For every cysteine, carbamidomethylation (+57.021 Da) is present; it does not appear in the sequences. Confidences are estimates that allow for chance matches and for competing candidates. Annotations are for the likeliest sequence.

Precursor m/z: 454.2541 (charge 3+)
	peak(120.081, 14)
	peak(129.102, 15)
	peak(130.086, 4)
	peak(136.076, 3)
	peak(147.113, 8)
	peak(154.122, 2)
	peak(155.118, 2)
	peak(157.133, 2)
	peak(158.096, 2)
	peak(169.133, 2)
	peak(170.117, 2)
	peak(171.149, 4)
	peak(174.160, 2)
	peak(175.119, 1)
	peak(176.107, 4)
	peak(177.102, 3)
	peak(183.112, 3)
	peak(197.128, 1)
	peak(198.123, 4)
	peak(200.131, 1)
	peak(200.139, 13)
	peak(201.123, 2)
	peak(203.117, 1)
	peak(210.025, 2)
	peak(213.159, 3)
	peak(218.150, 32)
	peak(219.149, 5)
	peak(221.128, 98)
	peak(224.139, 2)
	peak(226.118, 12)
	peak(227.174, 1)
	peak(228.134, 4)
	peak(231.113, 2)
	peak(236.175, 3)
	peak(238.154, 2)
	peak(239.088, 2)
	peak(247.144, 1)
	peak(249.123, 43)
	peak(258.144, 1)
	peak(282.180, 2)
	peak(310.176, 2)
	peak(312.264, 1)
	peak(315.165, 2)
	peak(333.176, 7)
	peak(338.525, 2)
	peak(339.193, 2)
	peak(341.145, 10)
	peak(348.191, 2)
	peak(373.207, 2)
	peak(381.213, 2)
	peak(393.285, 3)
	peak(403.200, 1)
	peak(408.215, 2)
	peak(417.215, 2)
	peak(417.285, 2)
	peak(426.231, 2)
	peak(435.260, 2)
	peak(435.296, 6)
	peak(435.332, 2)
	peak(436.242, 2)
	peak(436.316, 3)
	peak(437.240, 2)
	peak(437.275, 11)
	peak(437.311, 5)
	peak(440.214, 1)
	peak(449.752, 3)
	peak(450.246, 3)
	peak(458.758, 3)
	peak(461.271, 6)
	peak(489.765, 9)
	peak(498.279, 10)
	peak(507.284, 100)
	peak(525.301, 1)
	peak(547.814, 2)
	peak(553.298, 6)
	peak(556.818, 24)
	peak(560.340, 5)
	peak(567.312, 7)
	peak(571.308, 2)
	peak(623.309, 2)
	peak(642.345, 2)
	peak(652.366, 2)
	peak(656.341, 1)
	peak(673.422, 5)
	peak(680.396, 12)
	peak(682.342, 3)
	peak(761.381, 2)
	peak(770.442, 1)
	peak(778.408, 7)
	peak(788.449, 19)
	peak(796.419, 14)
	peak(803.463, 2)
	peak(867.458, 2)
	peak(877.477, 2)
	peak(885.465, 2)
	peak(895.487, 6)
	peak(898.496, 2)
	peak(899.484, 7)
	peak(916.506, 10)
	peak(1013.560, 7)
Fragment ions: y1 +K (147.113), y2 +A (218.150), y3 +D (333.176), y4 +K (461.271), y5 +V (560.340), y6 +L (673.422), y7 +D (788.449), y8 +Q (916.506), y8^2 (458.758), y9 +P (1013.560), y9^2 (507.284), y9^3 (338.525), y10^2 +V (556.818), b2 +TF (249.123), b3 +V (348.191), y1-18 (129.102), y1-17 (130.086), y2-18 (200.139), y2-17 (201.123), y3-18 (315.165), y7-18 (770.442), y8-18 (898.496), y8-17 (899.484), y8-18^2 (449.752), y8-17^2 (450.246), y9-18^2 (498.279), y10-18^2 (547.814), b2-18 (231.113), a2 (221.128), int VP-28 (169.133), int VP (197.128), int PQ-28 (198.123), int LV (213.159), int FV-28 (219.149), int PQ (226.118), int FV (247.144), int PQD (341.145), int VPQD (440.214), int PQDLV (553.298), imm(F) (120.081)
Ranking:
1. TFVPQDLVKDAK (prob. 0.99)
Formula: C62H101N15O19
Calculated monoisotopic mass: 1359.7398 Da
Precursor error: +0.5 ppm
Explained intensity: 73%
Backbone bonds with an ion: 10 of 11
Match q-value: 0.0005
Neutral mass: 1359.740 Da
Residues the ladder does not order: T1-F2

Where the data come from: EVs from cells on MRS agar by differential centrifugation; 20 µg protein in SDS Tris buffer, sonicated, TCA precipitated, Trypsin/Lys-C digested; nanoLC (UltiMate 3000) with Q Exactive HF, data-dependent MS/MS. The sample: organism: Lactiplantibacillus plantarum; strain: PCM 2675; material: extracellular vesicles; medium: MRS agar. Digestion: trypsin. The instrument in this experiment was Q Exactive HF.